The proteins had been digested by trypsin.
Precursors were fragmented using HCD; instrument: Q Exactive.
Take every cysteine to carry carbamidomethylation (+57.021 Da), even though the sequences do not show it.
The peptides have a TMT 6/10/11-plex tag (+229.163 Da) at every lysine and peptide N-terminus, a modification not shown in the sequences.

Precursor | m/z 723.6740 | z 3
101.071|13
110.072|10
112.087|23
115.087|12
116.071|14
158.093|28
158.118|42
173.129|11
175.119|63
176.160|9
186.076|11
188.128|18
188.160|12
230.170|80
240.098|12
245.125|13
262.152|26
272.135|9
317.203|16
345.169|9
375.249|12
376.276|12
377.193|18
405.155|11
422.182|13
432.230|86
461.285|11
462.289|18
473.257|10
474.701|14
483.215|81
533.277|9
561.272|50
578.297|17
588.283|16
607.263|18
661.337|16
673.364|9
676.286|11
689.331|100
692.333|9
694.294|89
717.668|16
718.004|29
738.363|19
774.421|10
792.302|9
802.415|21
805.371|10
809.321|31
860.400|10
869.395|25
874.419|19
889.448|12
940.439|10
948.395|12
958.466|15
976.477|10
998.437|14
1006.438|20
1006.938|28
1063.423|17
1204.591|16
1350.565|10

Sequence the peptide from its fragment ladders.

The precursor ion (m/z 723.6740, charge 3+) has a neutral mass of 2168.000 Da.

With water plus a proton (19.018) as the starting point, the y ladder from the C-terminus reads:
y1 175.119: +156.101 = R
y2 262.152: +87.033 = S
y3 422.182: +160.030 = C(+57.02)
y5 607.263: +185.081 = tentatively A + N, or G + Q, order unknown
y6 694.294: +87.031 = S
y7 809.321: +115.027 = D
How far from the last y ion to MH+? 1359.69 = a gap (residues unknown)

The b series goes from the N-terminus, and its starting value is a proton (1.007):
b1 317.203: +316.196 = S with the terminal +229.16
b2 432.230: +115.027 = D
b3 561.272: +129.042 = E
b4 689.331: +128.059 = Q
b5 802.415: +113.084 = L/I
b6 889.448: +87.033 = S
b7 976.477: +87.029 = S
b9 1204.591: +228.114 = tentatively D + L/I, or E + V, order unknown

Given the precursor mass, the b ion at 1204.591 and the y ion at 809.321 break bonds that are 156.10 apart: R

Reading, N- to C-terminus: SDEQLSS{228.114}RDS{185.081}CSR (unresolved stretches are given as masses). Read L as L or I.

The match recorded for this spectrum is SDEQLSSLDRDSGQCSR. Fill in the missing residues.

- LD: calculated 228.111, observed 228.114
- GQ: calculated 185.080, observed 185.081
Calculated mass 2167.997 Da; observed 2168.000 Da.

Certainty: very strong, 99%
Fragment matches:
101.071	immonium Q
112.087	immonium R-NH3
158.093	y1-NH3
175.119	y1
230.170	cleaved tag
245.125	y2-NH3
262.152	y2
272.135	internal DR
317.203	b1
405.155	y3-NH3
422.182	y3
432.230	b2
474.701	y8-NH3(2+)
483.215	y8(2+)
533.277	a3
561.272	b3
607.263	y5
661.337	a4
676.286	y6-H2O
689.331	b4
694.294	y6
717.668	parent-H2O(3+)
718.004	parent-NH3(3+)
738.363	b11(2+)
774.421	a5
792.302	y7-NH3
802.415	b5
809.321	y7
869.395	y15(2+)
874.419	b14(2+)
889.448	b6
948.395	y8-NH3
958.466	b7-H2O
976.477	b7
1063.423	y9-NH3
1204.591	b9
1350.565	y12-NH3